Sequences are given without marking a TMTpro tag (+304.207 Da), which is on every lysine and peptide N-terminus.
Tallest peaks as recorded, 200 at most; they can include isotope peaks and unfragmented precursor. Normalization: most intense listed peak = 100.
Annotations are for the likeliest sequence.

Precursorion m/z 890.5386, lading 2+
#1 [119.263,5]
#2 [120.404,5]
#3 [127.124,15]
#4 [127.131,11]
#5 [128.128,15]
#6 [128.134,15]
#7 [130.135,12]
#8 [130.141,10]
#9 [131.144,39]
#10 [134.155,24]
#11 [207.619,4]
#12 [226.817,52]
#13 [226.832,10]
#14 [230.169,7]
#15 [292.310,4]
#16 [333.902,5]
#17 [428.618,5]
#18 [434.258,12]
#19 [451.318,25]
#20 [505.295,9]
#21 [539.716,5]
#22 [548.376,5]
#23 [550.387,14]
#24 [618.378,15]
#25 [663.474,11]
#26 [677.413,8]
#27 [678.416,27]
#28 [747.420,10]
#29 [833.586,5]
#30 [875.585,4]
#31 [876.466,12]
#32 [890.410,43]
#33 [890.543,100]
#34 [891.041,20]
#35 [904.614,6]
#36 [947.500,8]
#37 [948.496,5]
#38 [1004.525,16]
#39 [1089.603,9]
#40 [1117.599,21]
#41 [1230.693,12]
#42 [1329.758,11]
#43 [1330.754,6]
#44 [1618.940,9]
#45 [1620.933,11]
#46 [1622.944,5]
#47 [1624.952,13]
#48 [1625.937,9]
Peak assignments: y1 = 451.32; y2 = 550.39; y3 = 663.47; y5 = 833.59; y6 = 904.61; b1 = 434.26; b2 = 505.30; b3 = 618.38; b4 = 747.42; b5 = 876.47; b6 = 947.50; b7 = 1004.53; b8 = 1117.60; b9 = 1230.69; b10 = 1329.76; precursor^2 = 890.54; reporter = 127.12; reporter = 127.13; reporter = 128.13; reporter = 128.13; reporter = 130.14; reporter = 130.14; reporter = 131.14; reporter = 134.16; precursor^2 iso1 = 891.04; b6 iso1 = 948.50; b10 iso1 = 1330.75
Assignment: EAIEEAGLIVK (99%)
Modifications: only the fixed ones | Monoisotopic mass: 1779.0639 Da | Bond coverage: 10 of 10 | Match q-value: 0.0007

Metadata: The proteins had been digested by trypsin. The spectra were recorded on Orbitrap Fusion Lumos.